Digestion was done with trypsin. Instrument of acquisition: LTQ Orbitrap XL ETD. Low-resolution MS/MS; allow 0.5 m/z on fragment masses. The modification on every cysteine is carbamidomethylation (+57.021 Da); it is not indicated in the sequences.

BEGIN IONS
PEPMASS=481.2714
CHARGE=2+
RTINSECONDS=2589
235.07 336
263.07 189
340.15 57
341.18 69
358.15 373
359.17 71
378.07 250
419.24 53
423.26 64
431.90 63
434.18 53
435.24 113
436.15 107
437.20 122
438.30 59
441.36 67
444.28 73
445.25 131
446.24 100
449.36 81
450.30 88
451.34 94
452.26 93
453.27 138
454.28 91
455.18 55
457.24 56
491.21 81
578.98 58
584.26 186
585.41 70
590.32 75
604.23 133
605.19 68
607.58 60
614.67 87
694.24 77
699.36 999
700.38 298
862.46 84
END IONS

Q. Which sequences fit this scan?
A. VYDIIPNK - almost certain, 99%

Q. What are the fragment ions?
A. a2 (235.07) | b2 (263.07) | y3-H2O (340.15) | y3 (358.15) | y3 isotope (359.17) | b3 (378.07) | y7++ (431.90) | y4-H2O (453.27) | b4 (491.21) | y5 (584.26) | y5 isotope (585.41) | b5 (604.23) | b5 isotope (605.19) | y6 (699.36) | y6 isotope (700.38) | y7 (862.46)

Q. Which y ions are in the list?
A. y3, y5, y6 and y7.

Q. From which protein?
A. NIPSNAP domain-containing protein (C3747_76g208, A0A2V2WPA4), residues 21 to 28; number of other genes with the same peptide: 2.

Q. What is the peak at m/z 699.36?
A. At m/z 699.36: y6, corresponding to the last 6 residues (DIIPNK), charge 1+.

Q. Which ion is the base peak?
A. The peak at m/z 699.36 is y6: the last 6 residues (DIIPNK), charge 1+.